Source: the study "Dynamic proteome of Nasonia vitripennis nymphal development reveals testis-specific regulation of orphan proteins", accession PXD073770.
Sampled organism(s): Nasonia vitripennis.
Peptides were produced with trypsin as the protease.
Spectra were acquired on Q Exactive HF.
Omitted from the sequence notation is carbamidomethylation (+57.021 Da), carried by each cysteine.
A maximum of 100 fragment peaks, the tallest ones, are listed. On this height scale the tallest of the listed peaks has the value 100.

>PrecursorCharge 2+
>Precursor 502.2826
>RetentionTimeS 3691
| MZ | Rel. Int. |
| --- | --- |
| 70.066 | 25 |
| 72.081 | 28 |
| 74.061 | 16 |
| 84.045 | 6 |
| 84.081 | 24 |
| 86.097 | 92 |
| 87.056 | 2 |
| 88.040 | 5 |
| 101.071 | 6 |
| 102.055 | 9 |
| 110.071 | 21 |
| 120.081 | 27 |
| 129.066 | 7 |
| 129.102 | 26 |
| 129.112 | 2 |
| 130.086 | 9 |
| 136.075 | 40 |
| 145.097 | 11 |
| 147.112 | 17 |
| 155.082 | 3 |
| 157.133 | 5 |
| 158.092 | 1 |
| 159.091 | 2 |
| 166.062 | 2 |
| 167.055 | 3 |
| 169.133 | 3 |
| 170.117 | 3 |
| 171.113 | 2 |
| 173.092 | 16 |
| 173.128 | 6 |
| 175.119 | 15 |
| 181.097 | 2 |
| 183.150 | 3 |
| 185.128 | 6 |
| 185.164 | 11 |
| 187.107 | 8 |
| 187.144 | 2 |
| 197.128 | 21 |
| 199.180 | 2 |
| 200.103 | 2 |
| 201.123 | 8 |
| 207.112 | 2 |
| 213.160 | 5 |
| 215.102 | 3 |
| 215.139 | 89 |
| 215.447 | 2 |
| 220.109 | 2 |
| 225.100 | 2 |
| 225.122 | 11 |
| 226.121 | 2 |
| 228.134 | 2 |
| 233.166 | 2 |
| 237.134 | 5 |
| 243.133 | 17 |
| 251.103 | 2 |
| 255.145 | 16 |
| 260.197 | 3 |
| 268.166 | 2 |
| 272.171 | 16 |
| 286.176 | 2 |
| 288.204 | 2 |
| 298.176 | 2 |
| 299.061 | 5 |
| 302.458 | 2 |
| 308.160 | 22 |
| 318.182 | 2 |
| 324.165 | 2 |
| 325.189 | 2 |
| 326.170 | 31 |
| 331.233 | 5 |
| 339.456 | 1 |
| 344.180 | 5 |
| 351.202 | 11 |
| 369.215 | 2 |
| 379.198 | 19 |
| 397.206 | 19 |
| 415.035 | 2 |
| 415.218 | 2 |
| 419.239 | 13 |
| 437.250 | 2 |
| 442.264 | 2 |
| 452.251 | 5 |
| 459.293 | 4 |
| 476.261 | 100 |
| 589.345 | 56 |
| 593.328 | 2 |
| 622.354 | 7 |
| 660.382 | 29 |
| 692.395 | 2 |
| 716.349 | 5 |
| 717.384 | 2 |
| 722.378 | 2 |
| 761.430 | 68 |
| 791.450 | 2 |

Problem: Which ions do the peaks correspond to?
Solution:
175.119 y1 +R
272.171 y2 +P
419.239 y3 +F
476.261 y4 +G
589.345 y5 +L
660.382 y6 +A
761.430 y7 +T
243.133 b2 +EI
344.180 b3 +T
415.218 b4 +A
158.092 y1-NH3
255.145 y2-NH3
225.122 b2-H2O
326.170 b3-H2O
397.206 b4-H2O
102.055 a1
215.139 a2
145.097 internal TA-CO
155.082 internal TA-H2O
157.133 internal AL-CO
171.113 internal LG
173.092 internal TA
185.128 internal AL
268.166 internal ITA-H2O
286.176 internal ITA
318.182 internal LGF
70.066 imm P
74.061 imm T
84.045 imm E-H2O
86.097 imm L/I
120.081 imm F
129.112 imm R

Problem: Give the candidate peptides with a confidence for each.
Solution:
1. EITALGFPR [very high, 99%]
Probable co-eluting peptide: VHSLLGDYYQAIK [z=3] - y1 147.112, b2 237.134, y2 260.197, b3 324.165, y3 331.233, b4 437.250, y4 459.293, y5 622.354, b7 722.378